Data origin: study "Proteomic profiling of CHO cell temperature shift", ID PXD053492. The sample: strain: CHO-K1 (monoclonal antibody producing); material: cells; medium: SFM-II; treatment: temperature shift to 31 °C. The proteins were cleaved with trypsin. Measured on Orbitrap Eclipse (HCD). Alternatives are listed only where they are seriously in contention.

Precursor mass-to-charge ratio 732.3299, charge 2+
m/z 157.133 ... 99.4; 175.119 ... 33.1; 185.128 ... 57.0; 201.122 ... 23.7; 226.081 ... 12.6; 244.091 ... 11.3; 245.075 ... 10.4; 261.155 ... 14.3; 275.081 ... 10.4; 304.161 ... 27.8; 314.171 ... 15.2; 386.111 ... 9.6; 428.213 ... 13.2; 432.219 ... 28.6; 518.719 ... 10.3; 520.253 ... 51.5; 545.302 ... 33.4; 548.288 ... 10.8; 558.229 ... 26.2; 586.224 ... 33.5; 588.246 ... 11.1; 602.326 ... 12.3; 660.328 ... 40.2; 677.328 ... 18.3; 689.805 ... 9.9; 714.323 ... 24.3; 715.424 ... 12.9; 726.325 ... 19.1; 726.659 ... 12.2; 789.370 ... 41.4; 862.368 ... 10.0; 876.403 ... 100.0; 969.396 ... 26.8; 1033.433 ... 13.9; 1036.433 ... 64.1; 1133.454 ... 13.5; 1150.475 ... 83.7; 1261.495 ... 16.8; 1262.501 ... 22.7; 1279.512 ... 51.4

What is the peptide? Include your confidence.
ALENC[Carbamidomethyl]SEDLQER, probable, 90%

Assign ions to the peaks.
157.133: a2; 175.119: y1; 185.128: b2; 226.081: internal EN-18; 244.091: internal EN; 245.075: internal ED; 275.081: internal NC[Carbamidomethyl]; 304.161: y2; 314.171: b3; 428.213: b4; 432.219: y3; 518.719: y8^2; 545.302: y4; 588.246: b5; 660.328: y5; 789.370: y6; 876.403: y7; 1036.433: y8; 1133.454: y9-17; 1150.475: y9; 1262.501: y10-17; 1279.512: y10

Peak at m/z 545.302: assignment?
The ion y4 gives the peak at m/z 545.302; it corresponds to the last 4 residues (LQER), charge 1+.